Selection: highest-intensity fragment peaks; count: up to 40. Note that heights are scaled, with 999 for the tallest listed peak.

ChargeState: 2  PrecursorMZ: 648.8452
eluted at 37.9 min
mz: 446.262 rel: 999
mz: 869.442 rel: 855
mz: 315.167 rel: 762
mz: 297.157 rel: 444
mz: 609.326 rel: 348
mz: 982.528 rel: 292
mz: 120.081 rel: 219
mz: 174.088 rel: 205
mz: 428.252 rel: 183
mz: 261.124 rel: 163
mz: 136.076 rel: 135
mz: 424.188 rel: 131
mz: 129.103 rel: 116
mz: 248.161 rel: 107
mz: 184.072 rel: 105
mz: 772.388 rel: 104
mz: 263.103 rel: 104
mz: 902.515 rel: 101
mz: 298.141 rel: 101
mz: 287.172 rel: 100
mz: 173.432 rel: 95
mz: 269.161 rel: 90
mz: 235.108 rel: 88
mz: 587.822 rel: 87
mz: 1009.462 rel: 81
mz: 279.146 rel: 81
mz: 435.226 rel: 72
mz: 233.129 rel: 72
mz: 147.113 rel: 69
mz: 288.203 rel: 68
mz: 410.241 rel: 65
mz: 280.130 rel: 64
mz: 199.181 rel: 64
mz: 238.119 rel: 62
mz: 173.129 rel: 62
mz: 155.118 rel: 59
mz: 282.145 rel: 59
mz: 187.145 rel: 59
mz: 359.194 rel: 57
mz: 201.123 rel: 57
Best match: NSILPYYPTTK
Match probability: 99%
Molecular formula: C61H93N13O18 | Intensity explained: 79% | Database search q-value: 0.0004 | Observed mass: 1295.676 Da | Residues the ladder does not order: N1-I3, P8-T9
Fragment annotation:
- 129.103: y1-H2O
- 136.076: immonium Y
- 147.113: y1
- 173.129: internal SI-CO
- 174.088: a2
- 184.072: b2-H2O
- 201.123: internal SI
- 233.129: internal PY-CO
- 248.161: y2
- 261.124: internal PY
- 287.172: a3
- 297.157: b3-H2O
- 298.141: b3-NH3
- 315.167: b3
- 410.241: b4-H2O
- 424.188: internal PYY
- 428.252: b4
- 435.226: y7++
- 446.262: y4
- 609.326: y5
- 772.388: y6
- 869.442: y7
- 982.528: y8

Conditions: The digesting enzyme was trypsin. For these measurements the instrument was Orbitrap Fusion and fragmentation was done by HCD.